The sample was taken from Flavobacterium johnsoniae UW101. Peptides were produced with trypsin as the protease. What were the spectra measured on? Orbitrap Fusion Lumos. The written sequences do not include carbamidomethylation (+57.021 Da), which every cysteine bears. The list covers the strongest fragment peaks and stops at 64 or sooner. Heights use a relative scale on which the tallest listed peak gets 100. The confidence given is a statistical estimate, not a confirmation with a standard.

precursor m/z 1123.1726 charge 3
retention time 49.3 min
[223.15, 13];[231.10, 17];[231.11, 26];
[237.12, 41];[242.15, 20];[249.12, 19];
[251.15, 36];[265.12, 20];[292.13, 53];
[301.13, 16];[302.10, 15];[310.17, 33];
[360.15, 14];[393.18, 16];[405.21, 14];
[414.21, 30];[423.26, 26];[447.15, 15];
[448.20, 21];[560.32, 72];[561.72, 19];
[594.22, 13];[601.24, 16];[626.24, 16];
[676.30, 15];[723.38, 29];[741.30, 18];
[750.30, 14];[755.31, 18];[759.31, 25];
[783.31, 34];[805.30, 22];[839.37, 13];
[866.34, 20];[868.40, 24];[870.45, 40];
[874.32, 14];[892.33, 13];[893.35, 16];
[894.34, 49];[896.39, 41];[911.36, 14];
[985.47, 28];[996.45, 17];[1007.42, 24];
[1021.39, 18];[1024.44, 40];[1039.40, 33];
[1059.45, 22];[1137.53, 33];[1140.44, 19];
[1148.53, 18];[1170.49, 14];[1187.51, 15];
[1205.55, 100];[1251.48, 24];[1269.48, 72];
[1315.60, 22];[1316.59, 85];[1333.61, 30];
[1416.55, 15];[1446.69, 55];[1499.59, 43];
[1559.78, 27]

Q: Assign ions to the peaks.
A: y9 = 1205.55, y10-NH3 = 1316.59, y4 = 560.32, b12 = 1269.48, y11 = 1446.69, int YQ = 292.13, b14-H2O = 1499.59, int TY-CO = 237.12, y6 = 870.45, int HL = 251.15, y2 = 310.17, b10 = 1039.40, int YHL = 414.21, y10 = 1333.61, y5 = 723.38, y7 = 985.47, y12 = 1559.78, y3 = 423.26, int FT-H2O = 231.11, b12-H2O = 1251.48, y10-H2O = 1315.60, b8 = 805.30, int FYH = 448.20, int QL = 242.15, int TY = 265.12, b11 = 1140.44, int FT = 249.12, b8-CH4SO = 741.30, y8 = 1148.53, b10-H2O = 1021.39, int TE = 231.10, int TYQ = 393.18, int YH = 301.13, b6 = 601.24, b13 = 1416.55, int N[Deamidated]GE = 302.10, int YQL = 405.21, b9-H2O = 874.32, b9 = 892.33, int HL-CO = 223.15

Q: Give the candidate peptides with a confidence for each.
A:
1. IN[Deamidated]GEGEGM[Oxidation]SFTEFTYQLIQGYDFYHLYK: very likely, 95%

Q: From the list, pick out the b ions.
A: b6, b8, b9, b10, b11, b12 and b13.

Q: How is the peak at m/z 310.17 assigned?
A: mz=310.17; ion=y2; description=the last 2 residues (YK), charge 1+

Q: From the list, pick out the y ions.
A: y2, y3, y4, y5, y6, y7, y8, y9, y10, y11 and y12.